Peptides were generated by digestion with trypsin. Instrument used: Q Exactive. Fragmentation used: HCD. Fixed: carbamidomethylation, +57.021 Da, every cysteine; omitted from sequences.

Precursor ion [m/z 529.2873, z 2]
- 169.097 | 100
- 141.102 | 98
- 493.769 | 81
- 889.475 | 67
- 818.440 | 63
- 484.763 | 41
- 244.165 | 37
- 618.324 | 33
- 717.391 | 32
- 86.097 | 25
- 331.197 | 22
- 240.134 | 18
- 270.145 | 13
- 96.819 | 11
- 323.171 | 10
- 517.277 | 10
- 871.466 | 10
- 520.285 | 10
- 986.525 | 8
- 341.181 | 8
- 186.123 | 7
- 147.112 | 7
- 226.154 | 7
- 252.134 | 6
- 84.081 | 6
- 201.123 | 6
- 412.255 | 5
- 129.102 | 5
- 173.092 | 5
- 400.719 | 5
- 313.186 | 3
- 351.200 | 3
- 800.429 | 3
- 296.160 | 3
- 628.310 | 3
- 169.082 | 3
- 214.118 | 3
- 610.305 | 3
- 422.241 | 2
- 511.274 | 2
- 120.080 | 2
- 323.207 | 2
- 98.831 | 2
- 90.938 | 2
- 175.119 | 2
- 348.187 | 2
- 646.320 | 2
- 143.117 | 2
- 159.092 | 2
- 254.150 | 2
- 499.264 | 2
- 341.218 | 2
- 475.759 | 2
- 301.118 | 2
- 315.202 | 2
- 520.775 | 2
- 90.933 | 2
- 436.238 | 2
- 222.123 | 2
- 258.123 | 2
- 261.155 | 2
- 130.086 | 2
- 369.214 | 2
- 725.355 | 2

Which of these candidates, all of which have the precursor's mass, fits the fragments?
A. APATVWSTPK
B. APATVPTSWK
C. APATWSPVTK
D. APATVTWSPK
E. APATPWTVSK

D = APATVTWSPK.

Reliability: firm
Fragment ions: 84.081 -> immonium K-17, 129.102 -> y1-18, 130.086 -> y1-17, 141.102 -> a2, 147.112 -> y1, 159.092 -> immonium W, 169.097 -> b2, 173.092 -> internal-AT, 201.123 -> internal-TV, 222.123 -> b3-18, 226.154 -> y2-18, 240.134 -> b3, 244.165 -> y2, 252.134 -> internal-PAT-18, 270.145 -> internal-PAT, 313.186 -> y3-18, 323.171 -> b4-18, 331.197 -> y3, 341.181 -> b4, 369.214 -> internal-PATV, 400.719 -> y7-18^2+, 422.241 -> b5-18, 436.238 -> y8-18^2+, 484.763 -> y9-18^2+, 493.769 -> y9^2+, 499.264 -> y4-18, 517.277 -> y4, 520.285 -> prec-18^2+, 520.775 -> prec-17^2+, 618.324 -> y5, 717.391 -> y6, 800.429 -> y7-18, 818.440 -> y7, 871.466 -> y8-18, 889.475 -> y8, 986.525 -> y9